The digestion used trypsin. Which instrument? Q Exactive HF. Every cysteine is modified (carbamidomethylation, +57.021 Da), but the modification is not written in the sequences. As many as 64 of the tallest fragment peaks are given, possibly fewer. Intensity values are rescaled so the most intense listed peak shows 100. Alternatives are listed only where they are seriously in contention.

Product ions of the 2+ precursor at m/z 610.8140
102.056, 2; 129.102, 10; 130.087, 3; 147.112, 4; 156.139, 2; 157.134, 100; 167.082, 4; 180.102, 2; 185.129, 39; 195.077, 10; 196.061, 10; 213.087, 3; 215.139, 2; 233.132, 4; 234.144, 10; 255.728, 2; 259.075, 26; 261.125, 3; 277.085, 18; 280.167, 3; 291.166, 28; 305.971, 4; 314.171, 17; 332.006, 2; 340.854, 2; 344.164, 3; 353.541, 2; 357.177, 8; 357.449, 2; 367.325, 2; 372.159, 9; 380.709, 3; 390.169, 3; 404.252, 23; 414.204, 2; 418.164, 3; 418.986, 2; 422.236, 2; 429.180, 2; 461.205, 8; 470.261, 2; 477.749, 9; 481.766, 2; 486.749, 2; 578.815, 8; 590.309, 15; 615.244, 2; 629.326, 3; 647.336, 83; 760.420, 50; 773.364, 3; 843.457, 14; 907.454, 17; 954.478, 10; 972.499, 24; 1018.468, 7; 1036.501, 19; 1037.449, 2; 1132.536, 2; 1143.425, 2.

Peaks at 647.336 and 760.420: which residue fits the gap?
Gap 113.084: leucine or isoleucine (L/I), residue mass 113.084.

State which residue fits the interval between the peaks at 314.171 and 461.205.
A residue mass of 147.035, that of methionine (M) with oxidation, matches the observed gap of 147.034.

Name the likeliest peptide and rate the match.
1. AIEM(ox)LGGELGSK (secure)

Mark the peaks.
102.056 (imm(E)) | 129.102 (y1-H2O) | 130.087 (y1-NH3) | 147.112 (y1) | 157.134 (a2) | 185.129 (b2) | 233.132 (internal M(ox)L-CO) | 234.144 (y2) | 259.075 (internal EM(ox)-H2O) | 261.125 (internal M(ox)L) | 277.085 (internal EM(ox)) | 291.166 (y3) | 314.171 (b3) | 357.177 (internal LGGE) | 372.159 (internal IEM(ox)-H2O) | 380.709 (y8^2) | 390.169 (internal IEM(ox)) | 404.252 (y4) | 461.205 (b4) | 578.815 (precursor-CH4SO^2) | 590.309 (y6) | 629.326 (y7-H2O) | 647.336 (y7) | 760.420 (y8) | 843.457 (y9-CH4SO) | 907.454 (y9) | 972.499 (y10-CH4SO) | 1036.501 (y10)

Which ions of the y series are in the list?
y1, y2, y3, y4, y6, y7, y8, y9 and y10.